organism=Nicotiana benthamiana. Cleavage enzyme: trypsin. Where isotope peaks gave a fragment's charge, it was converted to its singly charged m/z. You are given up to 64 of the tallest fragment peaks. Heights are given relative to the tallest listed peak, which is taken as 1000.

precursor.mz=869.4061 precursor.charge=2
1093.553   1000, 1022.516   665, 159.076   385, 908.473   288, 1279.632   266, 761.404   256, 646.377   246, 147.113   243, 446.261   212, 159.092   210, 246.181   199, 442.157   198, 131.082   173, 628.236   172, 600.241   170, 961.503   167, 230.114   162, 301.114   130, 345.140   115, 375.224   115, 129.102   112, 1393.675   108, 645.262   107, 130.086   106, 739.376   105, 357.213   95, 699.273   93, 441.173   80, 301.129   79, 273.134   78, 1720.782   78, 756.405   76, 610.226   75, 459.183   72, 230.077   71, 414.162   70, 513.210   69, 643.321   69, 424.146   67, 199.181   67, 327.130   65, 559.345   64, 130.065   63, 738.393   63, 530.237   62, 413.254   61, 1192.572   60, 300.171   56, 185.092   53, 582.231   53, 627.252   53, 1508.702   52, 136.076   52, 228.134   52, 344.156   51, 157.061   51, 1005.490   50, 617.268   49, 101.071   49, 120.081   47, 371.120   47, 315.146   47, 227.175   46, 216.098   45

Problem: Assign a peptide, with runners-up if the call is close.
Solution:
1. SAADNWANFDSLAEVK [99%]

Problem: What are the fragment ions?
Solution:
147.113 → y1 +K
246.181 → y2 +V
375.224 → y3 +E
446.261 → y4 +A
559.345 → y5 +L
646.377 → y6 +S
761.404 → y7 +D
908.473 → y8 +F
1022.516 → y9 +N
1093.553 → y10 +A
1279.632 → y11 +W
1393.675 → y12 +N
1508.702 → y13 +D
159.076 → b2 +SA
230.114 → b3 +A
345.140 → b4 +D
459.183 → b5 +N
645.262 → b6 +W
129.102 → y1-H2O
130.086 → y1-NH3
357.213 → y3-H2O
1005.490 → y9-NH3
327.130 → b4-H2O
441.173 → b5-H2O
442.157 → b5-NH3
627.252 → b6-H2O
628.236 → b6-NH3
699.273 → b7-NH3
131.082 → a2
617.268 → a6
230.077 → DN internal
273.134 → NW-CO internal
301.114 → ADN internal
301.129 → NW internal
120.081 → Imm-F
159.092 → Imm-W